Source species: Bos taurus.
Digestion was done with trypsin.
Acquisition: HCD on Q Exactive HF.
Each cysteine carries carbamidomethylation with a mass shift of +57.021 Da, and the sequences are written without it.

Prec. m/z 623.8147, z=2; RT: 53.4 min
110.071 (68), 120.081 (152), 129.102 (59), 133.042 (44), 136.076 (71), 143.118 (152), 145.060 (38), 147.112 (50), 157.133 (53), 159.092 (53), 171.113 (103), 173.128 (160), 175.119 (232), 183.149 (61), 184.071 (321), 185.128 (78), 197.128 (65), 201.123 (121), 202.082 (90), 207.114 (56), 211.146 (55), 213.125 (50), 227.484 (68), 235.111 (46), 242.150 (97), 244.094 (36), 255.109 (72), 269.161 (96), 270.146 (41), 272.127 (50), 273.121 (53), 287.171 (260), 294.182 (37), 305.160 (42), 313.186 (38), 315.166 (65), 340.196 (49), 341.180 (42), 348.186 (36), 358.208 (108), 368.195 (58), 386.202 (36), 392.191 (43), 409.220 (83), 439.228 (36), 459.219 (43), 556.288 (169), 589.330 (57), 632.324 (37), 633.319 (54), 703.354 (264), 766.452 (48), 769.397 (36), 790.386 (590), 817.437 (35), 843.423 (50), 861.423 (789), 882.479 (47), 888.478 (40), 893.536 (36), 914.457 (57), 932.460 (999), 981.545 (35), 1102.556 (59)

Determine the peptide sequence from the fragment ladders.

The 2+ precursor ion, m/z 623.8147, has neutral mass 1245.615 Da.

The y-ion series, read from the C-terminus, with a start of 19.018 (water plus a proton):
y1 175.119: +156.101 = R
y3 409.220: +234.101 = a gap that may be A + Y, or F + S, or H + P (this step gives no order)
y4 556.288: +147.068 = F
y5 703.354: +147.066 = F
y6 790.386: +87.032 = S
y7 861.423: +71.037 = A
y8 932.460: +71.037 = A
y10 1102.556: +170.096 = a gap that may be A + V, or G + L/I (this step gives no order)
The gap from the last y ion to the whole peptide (MH+) is 144.07, which corresponds to a gap that may be G + S (this step gives no order)

Starting from a proton (1.007), the b series reads from the N-terminus:
b2 145.060: +144.053 = a gap that may be G + S (this step gives no order)
b3 202.082: +57.022 = G
b4 315.166: +113.084 = L/I
b5 386.202: +71.036 = A

So far the sequence reads (144.053 Da)GLAASFF(234.101 Da)R, with masses in place of the unread parts. Read L as L or I.

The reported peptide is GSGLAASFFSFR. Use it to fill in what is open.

Gap 144.053 -> GS (144.053)
Gap 234.101 -> SF (234.100)
Peptide mass: 1245.614 Da (calculated).

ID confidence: confident
Peak labels:
y1 +R	175.119
y3 +SF	409.220
y4 +F	556.288
y5 +F	703.354
y6 +S	790.386
y7 +A	861.423
y8 +A	932.460
y10 +GL	1102.556
b2 +GS	145.060
b3 +G	202.082
b4 +L	315.166
b5 +A	386.202
y2-NH3	305.160
y3-NH3	392.191
y8-H2O	914.457
b3-H2O	184.071
b5-H2O	368.195
b6-H2O	439.228
a4	287.171
a5	358.208
int GL-CO	143.118
int LA-CO	157.133
int GL	171.113
int LA	185.128
int GLA	242.150
int GLAA	313.186
immonium F	120.081